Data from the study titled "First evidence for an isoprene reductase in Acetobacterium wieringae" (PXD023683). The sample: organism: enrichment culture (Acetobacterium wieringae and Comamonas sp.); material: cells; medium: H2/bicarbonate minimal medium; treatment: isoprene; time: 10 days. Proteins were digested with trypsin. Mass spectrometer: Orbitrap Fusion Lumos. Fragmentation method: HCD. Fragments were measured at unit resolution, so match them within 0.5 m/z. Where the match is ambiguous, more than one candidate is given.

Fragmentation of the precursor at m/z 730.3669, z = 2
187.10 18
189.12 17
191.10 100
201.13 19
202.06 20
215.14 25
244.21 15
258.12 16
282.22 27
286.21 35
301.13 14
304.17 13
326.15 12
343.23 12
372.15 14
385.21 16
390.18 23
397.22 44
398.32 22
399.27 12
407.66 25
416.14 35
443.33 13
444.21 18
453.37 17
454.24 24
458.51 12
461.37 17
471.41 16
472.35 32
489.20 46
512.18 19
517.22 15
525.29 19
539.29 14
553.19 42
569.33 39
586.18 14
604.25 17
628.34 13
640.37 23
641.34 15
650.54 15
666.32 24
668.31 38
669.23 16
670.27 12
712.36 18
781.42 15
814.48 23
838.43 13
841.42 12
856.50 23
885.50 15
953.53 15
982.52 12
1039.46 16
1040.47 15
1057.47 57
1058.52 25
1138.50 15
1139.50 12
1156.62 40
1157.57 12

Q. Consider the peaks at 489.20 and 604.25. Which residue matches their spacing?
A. The step is 115.05; aspartate (D) has residue mass 115.03 and matches it.

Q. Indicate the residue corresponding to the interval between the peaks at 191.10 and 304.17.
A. The match is leucine or isoleucine (L/I): gap 113.07, residue mass 113.08.

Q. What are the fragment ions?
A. y2 at 191.10; y3 at 304.17; y9 at 856.50; b2 at 189.12; b4 at 390.18; b5 at 489.20; b6 at 604.25; b8 at 814.48; b9 at 885.50; b11 at 1057.47; b12 at 1156.62; y3-H2O at 286.21; y4-H2O at 385.21; y7-H2O at 628.34; y10-H2O at 953.53; b3-H2O at 258.12; b4-H2O at 372.15; b6-H2O at 586.18; b10-H2O at 982.52; b11-H2O at 1039.46; b12-H2O at 1138.50; b11 M+1 at 1058.52; b12 M+1 at 1157.57

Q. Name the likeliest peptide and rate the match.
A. STSNVDPLADGVLTA - high, 99%

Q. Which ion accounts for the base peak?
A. m/z 191.10: y2, the last 2 residues (TA), charge 1+.

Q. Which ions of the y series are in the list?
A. y2, y3 and y9.

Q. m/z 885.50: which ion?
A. It is b9 at m/z 885.50: the first 9 residues (STSNVDPLA), charge 1+.